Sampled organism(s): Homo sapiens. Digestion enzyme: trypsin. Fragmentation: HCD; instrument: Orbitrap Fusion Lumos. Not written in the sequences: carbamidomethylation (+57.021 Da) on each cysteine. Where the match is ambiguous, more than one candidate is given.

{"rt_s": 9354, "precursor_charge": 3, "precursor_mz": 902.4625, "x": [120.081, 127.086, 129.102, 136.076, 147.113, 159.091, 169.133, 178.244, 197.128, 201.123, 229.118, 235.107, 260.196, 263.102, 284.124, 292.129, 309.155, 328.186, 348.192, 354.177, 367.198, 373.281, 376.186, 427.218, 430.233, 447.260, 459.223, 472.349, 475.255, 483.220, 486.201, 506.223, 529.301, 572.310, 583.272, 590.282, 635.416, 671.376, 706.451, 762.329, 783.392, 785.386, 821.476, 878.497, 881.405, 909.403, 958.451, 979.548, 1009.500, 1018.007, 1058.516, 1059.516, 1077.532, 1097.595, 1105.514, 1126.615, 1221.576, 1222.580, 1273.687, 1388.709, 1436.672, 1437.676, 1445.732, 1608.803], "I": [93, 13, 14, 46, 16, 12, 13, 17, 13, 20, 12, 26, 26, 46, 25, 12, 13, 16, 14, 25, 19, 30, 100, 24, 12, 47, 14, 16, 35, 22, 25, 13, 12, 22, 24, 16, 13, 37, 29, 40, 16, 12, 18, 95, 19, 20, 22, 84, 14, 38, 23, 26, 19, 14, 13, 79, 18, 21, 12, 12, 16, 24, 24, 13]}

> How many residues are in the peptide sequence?
Peptide length = 24 residues.

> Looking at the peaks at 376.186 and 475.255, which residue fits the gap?
The spacing comes out at 99.069. That corresponds to valine (V), residue mass 99.068.

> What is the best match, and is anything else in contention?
{"FDLVPVPTN(+0.98)LYGDFFTGDAYVILK": 0.90}

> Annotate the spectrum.
y1 at 147.11, y2 at 260.20, y3 at 373.28, y4 at 472.35, y5 at 635.42, y6 at 706.45, y7 at 821.48, y8 at 878.50, y9 at 979.55, y10 at 1126.62, y11 at 1273.69, y12 at 1388.71, y13 at 1445.73, y14 at 1608.80, y18^2 at 1018.01, b2 at 263.10, b3 at 376.19, b4 at 475.26, b5 at 572.31, b6 at 671.38, b10 at 1097.60, y1-H2O at 129.10, y18-NH3^2 at 1009.50, a2 at 235.11, a3 at 348.19, a4 at 447.26, VP-CO internal at 169.13, VP internal at 197.13, DL-CO internal at 201.12, DL internal at 229.12, DLV internal at 328.19, PTN(+0.98)L internal at 427.22, PTN(+0.98)LY internal at 590.28, imm. F at 120.08, imm. Y at 136.08

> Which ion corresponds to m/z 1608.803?
Ion y14 is the peak at m/z 1608.803: the last 14 residues (YGDFFTGDAYVILK), charge 1+.

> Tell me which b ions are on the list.
b2, b3, b4, b5, b6 and b10.

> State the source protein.
Gelsolin (GSN, P06396), residues 76 to 99.